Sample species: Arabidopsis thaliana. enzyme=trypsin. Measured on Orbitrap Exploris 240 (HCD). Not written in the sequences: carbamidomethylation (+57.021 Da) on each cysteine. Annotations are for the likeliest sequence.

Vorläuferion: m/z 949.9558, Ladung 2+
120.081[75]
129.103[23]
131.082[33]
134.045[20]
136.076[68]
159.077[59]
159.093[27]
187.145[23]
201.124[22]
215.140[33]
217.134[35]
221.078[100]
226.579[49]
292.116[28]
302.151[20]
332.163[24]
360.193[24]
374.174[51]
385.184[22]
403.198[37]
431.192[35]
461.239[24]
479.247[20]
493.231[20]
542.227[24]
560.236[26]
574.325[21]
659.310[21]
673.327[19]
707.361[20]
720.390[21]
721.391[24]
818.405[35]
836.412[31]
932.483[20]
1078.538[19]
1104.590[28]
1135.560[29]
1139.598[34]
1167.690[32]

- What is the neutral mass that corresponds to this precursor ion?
  1897.897 Da, i.e. (m/z − 1.00728) × 2.

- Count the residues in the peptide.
  17 residues long.

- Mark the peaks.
  134.05 -> y1 +D, 221.08 -> y2 +S, 292.12 -> y3 +A, 215.14 -> b2 +LT, 479.25 -> b4 +YT, 707.36 -> b6 +LD, 836.41 -> b7 +E, 1078.54 -> b9 +IE, 1135.56 -> b10 +G, 360.19 -> b3-H2O, 461.24 -> b4-H2O, 574.33 -> b5-H2O, 818.41 -> b7-H2O, 187.15 -> a2, 131.08 -> internal-AS-CO, 159.08 -> internal-AS, 302.15 -> internal-GPF, 374.17 -> internal-PFE, 431.19 -> internal-EGPF, 493.23 -> internal-YTLD, 120.08 -> imm F, 136.08 -> imm Y

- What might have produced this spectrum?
  * LTYTLDEIEGPFEVASD (prob. 99%)

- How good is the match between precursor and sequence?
  Calc. m/z 949.9489, error +7.2 ppm.

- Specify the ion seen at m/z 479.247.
  m/z 479.247 is labelled b4, which refers to the first 4 residues (LTYT), charge 1+.